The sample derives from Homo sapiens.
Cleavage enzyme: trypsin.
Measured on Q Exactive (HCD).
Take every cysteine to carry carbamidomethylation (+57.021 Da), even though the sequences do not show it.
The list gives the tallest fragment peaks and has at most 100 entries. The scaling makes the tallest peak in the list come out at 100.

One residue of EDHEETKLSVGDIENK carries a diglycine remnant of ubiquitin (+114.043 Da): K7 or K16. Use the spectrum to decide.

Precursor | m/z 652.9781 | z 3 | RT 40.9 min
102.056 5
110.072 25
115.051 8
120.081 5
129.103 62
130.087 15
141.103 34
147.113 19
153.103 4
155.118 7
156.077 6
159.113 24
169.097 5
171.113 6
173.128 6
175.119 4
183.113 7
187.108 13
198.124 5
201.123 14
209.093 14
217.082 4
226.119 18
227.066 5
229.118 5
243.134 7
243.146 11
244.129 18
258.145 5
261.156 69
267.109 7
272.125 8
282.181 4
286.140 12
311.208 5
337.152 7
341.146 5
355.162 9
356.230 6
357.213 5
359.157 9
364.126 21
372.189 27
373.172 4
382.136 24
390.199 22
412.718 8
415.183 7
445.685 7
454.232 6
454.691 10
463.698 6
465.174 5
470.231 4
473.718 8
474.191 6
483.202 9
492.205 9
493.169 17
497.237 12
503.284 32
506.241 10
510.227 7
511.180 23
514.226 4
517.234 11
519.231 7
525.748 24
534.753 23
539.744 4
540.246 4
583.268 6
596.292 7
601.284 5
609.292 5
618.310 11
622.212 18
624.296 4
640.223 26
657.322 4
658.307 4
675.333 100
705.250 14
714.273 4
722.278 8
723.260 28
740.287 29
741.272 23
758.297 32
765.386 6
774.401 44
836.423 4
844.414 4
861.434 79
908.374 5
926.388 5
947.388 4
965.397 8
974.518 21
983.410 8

The modification sits at K7, so the peptide is EDHEETK[GG]LSVGDIENK. Placement on K7 fits y(6) at 675.333, y(7) at 774.401 and y(8) at 861.434; placement on K16 does not.

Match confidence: 0.99
Identified fragments:
102.06  a(1)
110.07  H immonium
129.10  y(1)-H2O
130.09  y(1)-NH3
147.11  y(1)
159.11  int SV-CO
169.10  int SV-H2O
173.13  int LS-CO
183.11  int LS-H2O
187.11  int SV
201.12  int LS
217.08  a(2)
227.07  b(2)-H2O
229.12  int DI
243.13  int IE
243.15  y(2)-H2O
244.13  y(2)-NH3
261.16  y(2)
267.11  int HE
272.13  int VGD
286.14  int GDI
356.23  int K[GG]L
357.21  int LSVG
359.16  int SVGD
364.13  b(3)-H2O
372.19  y(3)-H2O
373.17  y(3)-NH3
382.14  b(3)
390.20  y(3)
415.18  int GDIE
483.20  b(7)-H2O²⁺
492.21  b(7)²⁺
493.17  b(4)-H2O
503.28  y(4)
511.18  b(4)
539.74  b(8)-H2O²⁺
540.25  b(8)-H2O²⁺ isotope
601.28  y(5)-NH3
618.31  y(5)
622.21  b(5)-H2O
640.22  b(5)
657.32  y(6)-H2O
658.31  y(6)-NH3
675.33  y(6)
723.26  b(6)-H2O
741.27  b(6)
774.40  y(7)
844.41  y(8)-NH3
861.43  y(8)
965.40  b(7)-H2O
974.52  y(9)
983.41  b(7)